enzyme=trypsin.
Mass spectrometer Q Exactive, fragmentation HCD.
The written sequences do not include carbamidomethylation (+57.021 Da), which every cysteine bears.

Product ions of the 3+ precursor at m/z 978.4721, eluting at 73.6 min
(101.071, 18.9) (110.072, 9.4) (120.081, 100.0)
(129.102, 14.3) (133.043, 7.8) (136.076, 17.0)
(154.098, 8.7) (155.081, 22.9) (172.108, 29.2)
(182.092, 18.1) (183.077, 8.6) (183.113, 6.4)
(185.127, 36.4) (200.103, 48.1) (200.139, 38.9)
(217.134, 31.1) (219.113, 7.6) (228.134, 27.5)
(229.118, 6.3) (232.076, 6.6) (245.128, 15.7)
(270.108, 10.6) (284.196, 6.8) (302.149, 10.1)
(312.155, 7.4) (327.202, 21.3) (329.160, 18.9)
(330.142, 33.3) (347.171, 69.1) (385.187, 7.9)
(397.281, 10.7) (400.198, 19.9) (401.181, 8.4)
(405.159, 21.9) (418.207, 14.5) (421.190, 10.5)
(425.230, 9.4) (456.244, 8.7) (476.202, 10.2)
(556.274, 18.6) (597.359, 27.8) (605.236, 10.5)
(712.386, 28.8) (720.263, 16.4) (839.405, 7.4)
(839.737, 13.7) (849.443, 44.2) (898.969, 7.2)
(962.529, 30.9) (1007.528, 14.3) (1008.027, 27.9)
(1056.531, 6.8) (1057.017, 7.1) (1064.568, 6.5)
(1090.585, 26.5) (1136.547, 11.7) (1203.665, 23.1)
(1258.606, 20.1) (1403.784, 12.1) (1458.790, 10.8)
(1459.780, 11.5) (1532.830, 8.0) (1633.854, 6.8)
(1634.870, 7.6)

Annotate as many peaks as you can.
| m/z | ion |
|---|---|
| 101.071 | a1 |
| 110.072 | imm H |
| 120.081 | imm F |
| 133.043 | imm C(cam) |
| 136.076 | imm Y |
| 172.108 | a2 |
| 182.092 | b2-H2O |
| 183.077 | b2-NH3 |
| 185.127 | y1 |
| 200.103 | b2 |
| 217.134 | internal PF-CO |
| 219.113 | internal AF |
| 232.076 | internal CA |
| 245.128 | internal PF |
| 284.196 | y2 |
| 329.160 | b3-H2O |
| 330.142 | b3-NH3 |
| 347.171 | b3 |
| 397.281 | y3 |
| 400.198 | b4-H2O |
| 401.181 | b4-NH3 |
| 405.159 | internal PFC |
| 418.207 | b4 |
| 425.230 | y7(2+) |
| 597.359 | y5 |
| 605.236 | internal PFCAE |
| 712.386 | y6 |
| 720.263 | internal PFCAED |
| 849.443 | y7 |
| 898.969 | y15(2+) |
| 962.529 | y8 |
| 1056.531 | y18(2+) |
| 1090.585 | y9 |
| 1136.547 | y19(2+) |
| 1203.665 | y10 |
| 1258.606 | y21(2+) |
| 1403.784 | y12 |
| 1532.830 | y13 |
| 1633.854 | y14 |
| 1634.870 | y14 iso1 |

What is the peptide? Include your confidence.
QAFAPFCAEDYTESLLQLHDAEIVR(+10.01)
Est. probability: 99%